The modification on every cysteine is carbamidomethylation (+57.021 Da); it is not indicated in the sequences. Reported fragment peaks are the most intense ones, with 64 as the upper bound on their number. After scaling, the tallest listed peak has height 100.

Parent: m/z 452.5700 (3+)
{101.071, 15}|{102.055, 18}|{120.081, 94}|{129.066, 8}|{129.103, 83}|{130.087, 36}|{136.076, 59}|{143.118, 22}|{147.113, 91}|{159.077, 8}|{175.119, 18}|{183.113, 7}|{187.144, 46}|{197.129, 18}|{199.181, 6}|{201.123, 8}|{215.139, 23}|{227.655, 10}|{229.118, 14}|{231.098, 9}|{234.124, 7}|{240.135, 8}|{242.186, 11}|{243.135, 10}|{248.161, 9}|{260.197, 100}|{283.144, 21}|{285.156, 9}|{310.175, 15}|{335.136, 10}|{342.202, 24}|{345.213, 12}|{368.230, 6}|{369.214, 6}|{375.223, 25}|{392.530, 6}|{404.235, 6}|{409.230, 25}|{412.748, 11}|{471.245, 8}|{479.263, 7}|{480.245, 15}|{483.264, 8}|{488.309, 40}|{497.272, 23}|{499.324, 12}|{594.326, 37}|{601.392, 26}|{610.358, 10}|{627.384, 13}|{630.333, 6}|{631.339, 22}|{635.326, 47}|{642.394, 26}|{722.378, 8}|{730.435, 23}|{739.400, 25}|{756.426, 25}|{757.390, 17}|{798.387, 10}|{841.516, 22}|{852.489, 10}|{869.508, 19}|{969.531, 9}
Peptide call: TLLTEYPEPHR (confidence 0.99)
Calculated mass: 1354.6881 Da; Error: +0.0 ppm; Share of listed intensity explained: 19%; Bond coverage: 5 of 10; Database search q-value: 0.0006
Ions assigned: 102.055 [E immonium]; 136.076 [Y immonium]; 175.119 [y1]; 187.144 [a2]; 197.129 [b2-H2O]; 215.139 [b2]; 409.230 [y3]; 635.326 [y5]; 798.387 [y6]
Likely co-fragmented peptide: KKELQEIIDIK, 3+, precursor 452.94. Ions: 147.113 [y1]; 260.197 [y2]; 375.223 [y3]; 488.309 [y4]; 499.324 [b4]; 601.392 [y5]; 627.384 [b5]; 730.435 [y6]; 756.426 [b6]; 869.508 [b7]

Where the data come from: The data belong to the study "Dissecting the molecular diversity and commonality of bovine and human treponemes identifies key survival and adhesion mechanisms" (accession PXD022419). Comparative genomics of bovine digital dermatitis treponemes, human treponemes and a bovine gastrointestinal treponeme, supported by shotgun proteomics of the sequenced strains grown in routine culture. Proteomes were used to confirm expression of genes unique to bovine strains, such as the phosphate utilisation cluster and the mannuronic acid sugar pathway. Recorded for this sample: organism: Treponema phagedenis; material: cell pellet. The sample was digested using trypsin. Spectra were acquired on Q Exactive.